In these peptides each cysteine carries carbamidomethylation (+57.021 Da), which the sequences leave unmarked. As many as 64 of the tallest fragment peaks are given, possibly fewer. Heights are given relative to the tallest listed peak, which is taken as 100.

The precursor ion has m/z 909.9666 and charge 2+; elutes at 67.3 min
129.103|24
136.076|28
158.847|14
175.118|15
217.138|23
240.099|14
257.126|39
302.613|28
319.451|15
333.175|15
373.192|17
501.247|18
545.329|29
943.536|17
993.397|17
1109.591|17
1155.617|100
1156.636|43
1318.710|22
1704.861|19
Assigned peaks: 333.175 y3 +GEK, 545.329 y5 +VL, 943.536 y9, 1155.617 y11 +PD, 1318.710 y12 +Y, 373.192 b3 +MLQ, 501.247 b4 +Q, 129.103 y1-H2O, 217.138 a2, 136.076 immonium Y
Possible identities: {"MLQQYPDADIVVLGEK": "high"}
Elemental formula: C81H131N19O26S; Calculated mass: 1817.9233 Da; Intensity explained: 57%; Protein's organism: Aspergillus brasiliensis; Precursor neutral mass: 1817.919 Da; Residues whose order the peaks leave open: M1-Q3, P6-D7, A8-V11, V12-L13, G14-K16

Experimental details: The sample analysed here came from Aspergillus brasiliensis CBS 101740. Sample conditions: strain: CBS 101740; material: conidia; treatment: pulsed light; dose: 1.24 J/cm2. Digestion protease: trypsin. The experiment used Q Exactive HF as its mass spectrometer.